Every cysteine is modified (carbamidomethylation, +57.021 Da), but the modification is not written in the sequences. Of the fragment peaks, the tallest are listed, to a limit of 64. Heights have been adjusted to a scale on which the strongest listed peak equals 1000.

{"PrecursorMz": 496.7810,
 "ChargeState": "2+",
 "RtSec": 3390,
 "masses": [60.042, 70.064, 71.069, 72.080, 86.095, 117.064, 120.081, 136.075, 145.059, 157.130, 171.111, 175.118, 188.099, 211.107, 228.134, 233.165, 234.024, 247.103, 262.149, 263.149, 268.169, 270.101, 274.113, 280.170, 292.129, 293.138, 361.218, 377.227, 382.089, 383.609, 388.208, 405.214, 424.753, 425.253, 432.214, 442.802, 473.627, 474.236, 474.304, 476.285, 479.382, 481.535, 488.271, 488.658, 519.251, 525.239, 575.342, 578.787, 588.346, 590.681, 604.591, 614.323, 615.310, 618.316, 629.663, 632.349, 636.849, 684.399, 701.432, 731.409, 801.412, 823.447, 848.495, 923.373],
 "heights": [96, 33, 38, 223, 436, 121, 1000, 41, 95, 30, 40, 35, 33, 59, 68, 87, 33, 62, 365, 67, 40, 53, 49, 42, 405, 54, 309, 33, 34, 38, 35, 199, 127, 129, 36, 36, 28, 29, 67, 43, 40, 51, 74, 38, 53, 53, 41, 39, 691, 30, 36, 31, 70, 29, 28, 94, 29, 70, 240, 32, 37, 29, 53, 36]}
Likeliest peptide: SGFLNLVSR (65%); or SFGLNLVSR (10%); or none of these (25%)
Neutral mass: 991.547 Da
Annotation, assuming the first: 72.080 [imm V], 86.095 [imm L/I], 117.064 [a2], 120.081 [imm F], 145.059 [b2], 175.118 [y1], 228.134 [internal LN], 262.149 [y2], 274.113 [b3-H2O], 292.129 [b3], 361.218 [y3], 405.214 [b4], 424.753 [y7(2+)], 425.253 [y7(2+)+i], 474.304 [y4], 488.271 [p-NH3(2+)], 519.251 [b5], 588.346 [y5], 614.323 [b6-H2O], 615.310 [b6-NH3], 632.349 [b6], 684.399 [y6-NH3], 701.432 [y6], 731.409 [b7], 801.412 [b8-NH3], 848.495 [y7]

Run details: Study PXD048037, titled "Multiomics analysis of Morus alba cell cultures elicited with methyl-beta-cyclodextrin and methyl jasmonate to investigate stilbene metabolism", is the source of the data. The sample originates from Morus alba. Experimental condition: material: suspension culture cells; extract: total protein, phenol extraction, tryptic digest; time: 48 h. Proteins were subjected to digestion with trypsin. Instrument used: 6550 iFunnel Q-TOF LC/MS. Fragmentation used: CID.